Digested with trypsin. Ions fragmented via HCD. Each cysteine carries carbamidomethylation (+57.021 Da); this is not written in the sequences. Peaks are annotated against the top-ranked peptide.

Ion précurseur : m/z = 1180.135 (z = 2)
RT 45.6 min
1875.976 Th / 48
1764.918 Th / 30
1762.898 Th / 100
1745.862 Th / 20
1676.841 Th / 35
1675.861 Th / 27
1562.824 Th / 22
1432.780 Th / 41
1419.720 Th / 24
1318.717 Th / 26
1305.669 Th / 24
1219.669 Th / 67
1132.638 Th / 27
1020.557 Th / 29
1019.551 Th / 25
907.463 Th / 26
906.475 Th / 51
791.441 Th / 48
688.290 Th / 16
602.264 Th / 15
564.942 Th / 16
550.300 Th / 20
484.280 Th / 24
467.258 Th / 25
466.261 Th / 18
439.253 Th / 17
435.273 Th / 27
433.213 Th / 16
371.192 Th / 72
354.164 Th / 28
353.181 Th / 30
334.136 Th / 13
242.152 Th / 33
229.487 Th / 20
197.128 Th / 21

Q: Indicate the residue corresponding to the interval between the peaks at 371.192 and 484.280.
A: Difference 113.088, in line with leucine or isoleucine (L/I) (residue mass 113.084).

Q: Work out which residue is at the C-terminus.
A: Arginine [R].

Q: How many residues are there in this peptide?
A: 20 residues in total.

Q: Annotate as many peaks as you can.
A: 435.273 is y3+ +FLR, 550.300 is y4+ +D, 791.441 is y6+ +QI, 906.475 is y7+ +D, 1019.551 is y8+ +I, 1132.638 is y9+ +L, 1219.669 is y10+ +S, 1432.780 is y12+ +NV, 1675.861 is y14+ +NE, 1762.898 is y15+ +S, 1875.976 is y16+ +L, 242.152 is b2+ +QL, 371.192 is b3+ +E, 484.280 is b4+ +I, 1745.862 is y15-NH3+, 353.181 is b3-H2O+, 354.164 is b3-NH3+, 466.261 is b4-H2O+, 1020.557 is y8+ isotope

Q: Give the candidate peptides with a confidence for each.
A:
- QLEILSNENVSLIDQIDFLR (very high, 99%)

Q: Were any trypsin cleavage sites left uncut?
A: None.